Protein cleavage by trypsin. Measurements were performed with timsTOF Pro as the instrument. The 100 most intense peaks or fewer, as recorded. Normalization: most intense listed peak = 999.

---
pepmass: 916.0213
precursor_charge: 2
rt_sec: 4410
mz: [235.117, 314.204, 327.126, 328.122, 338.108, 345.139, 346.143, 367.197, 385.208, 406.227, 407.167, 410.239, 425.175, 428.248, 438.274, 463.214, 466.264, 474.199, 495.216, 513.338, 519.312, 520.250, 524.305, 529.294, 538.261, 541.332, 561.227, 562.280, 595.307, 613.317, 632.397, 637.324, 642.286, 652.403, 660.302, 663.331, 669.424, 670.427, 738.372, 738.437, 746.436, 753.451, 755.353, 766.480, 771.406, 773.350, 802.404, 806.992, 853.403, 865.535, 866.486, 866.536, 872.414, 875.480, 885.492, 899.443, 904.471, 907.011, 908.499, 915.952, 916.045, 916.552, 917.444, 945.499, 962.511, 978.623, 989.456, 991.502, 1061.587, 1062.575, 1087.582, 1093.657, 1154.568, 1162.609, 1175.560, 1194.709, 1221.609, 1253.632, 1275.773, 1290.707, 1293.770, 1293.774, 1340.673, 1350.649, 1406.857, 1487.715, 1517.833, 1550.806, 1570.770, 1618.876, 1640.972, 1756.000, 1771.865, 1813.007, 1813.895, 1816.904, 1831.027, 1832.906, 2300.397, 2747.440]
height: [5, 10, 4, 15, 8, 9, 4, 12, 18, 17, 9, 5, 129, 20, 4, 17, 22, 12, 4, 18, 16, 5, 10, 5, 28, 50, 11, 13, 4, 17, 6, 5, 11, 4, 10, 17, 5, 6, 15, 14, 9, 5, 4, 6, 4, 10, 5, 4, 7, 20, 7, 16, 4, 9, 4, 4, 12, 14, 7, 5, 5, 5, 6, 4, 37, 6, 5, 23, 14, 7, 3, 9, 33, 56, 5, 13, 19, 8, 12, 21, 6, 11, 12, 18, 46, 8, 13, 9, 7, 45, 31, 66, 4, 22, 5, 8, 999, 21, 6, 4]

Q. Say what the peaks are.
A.
328.122  y3
425.175  y4
538.261  y5
637.324  y6
738.372  y7
853.403  y8
1162.609  y11
1290.707  y12
1517.833  y14
1618.876  y15
866.486  y16++
314.204  b3
428.248  b4
541.332  b5
669.424  b6
766.480  b7
978.623  b9
1093.657  b10
1194.709  b11
1293.774  b12
1406.857  b13
1640.972  b15
1756.000  b16
407.167  y4-H2O
520.250  y5-H2O
410.239  b4-H2O
524.305  b5-NH3
652.403  b6-NH3
1275.773  b12-H2O
513.338  a5
907.011  p-H2O++
1831.027  p

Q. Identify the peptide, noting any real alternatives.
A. VITNIKPVLDTVLPHDG
Probability correct: 99%
Alternatives: none
Further peaks fit a co-eluting peptide: DQTFSVYSQLTVNDSK (2+), giving b3 345.139, y4 463.214, y5 562.280, y6 663.331, y8 904.471, y9 991.502, y10 1154.568, y11 1253.632, y12 1340.673